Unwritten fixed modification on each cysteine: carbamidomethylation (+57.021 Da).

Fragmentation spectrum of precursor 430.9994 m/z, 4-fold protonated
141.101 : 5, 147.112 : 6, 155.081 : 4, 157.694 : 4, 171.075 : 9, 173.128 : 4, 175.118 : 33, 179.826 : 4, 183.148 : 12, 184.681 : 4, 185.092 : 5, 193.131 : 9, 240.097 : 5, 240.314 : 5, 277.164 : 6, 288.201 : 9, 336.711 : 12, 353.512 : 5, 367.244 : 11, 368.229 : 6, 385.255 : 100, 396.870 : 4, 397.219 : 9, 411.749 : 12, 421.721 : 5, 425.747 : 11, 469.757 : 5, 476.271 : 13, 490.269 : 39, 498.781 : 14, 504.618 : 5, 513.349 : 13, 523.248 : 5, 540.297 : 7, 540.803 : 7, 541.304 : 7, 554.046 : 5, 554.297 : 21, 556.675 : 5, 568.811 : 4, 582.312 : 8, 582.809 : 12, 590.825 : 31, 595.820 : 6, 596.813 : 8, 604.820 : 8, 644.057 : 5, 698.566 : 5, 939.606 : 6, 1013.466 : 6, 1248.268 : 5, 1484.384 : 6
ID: (+26)-RVDRPSLEQTKPIR
Confidence: 0.85
Lower-ranked matches: none close
Mods: an acetaldehyde adduct on the N-terminus
Precursor mass error: -3.4 ppm
Intensity explained: 52%
From protein: TonB-dependent receptor, plug (Fjoh_0252, A5FND7)
Position in protein: 540-553
Residues the ladder does not order: R1-D3, P5-L7
Ion assignments: y1 = 175.118, y2 = 288.201, y3 = 385.255, y3²⁺ = 193.131, y4 = 513.349, b3 = 397.219, b4²⁺ = 277.164, b7²⁺ = 425.747, b8²⁺ = 490.269, b9²⁺ = 554.297, b10²⁺ = 604.820, y3-H2O = 367.244, y3-NH3 = 368.229, b10-H2O²⁺ = 595.820, internal-PS = 185.092

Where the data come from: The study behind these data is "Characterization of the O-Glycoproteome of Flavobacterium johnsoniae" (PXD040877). organism=Flavobacterium johnsoniae UW101. Sample details: strain: UW101; extract: SDS-PAGE gel bands, trypsin digest. The digestion used trypsin. Tandem mass spectra were obtained on Orbitrap Fusion Lumos.